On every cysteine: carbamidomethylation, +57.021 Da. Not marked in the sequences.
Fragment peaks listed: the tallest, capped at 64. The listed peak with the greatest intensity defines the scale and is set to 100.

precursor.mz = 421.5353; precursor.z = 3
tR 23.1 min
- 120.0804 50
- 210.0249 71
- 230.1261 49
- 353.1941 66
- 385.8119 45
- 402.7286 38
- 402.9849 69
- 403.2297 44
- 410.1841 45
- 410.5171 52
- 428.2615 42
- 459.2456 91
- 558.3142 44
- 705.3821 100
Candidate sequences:
- NGGDDVFVHFR | 90%
PTMs: none; Molecular formula: C56H79N17O17; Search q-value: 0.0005; Precursor neutral mass: 1261.584 Da; Residues whose order the peaks leave open: N1-D5, H9-R11
Identified fragments:
y3: 459.2456
y3(2+): 230.1261
y4: 558.3142
y5: 705.3821
y5(2+): 353.1941
y6(2+): 402.7286
imm F: 120.0804

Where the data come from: Conditions of this sample: material: biological traces on historical clothing; extract: SDS-PAGE single band, trypsin digest. The peptides result from digestion with trypsin. Instrument of acquisition: Orbitrap Astral.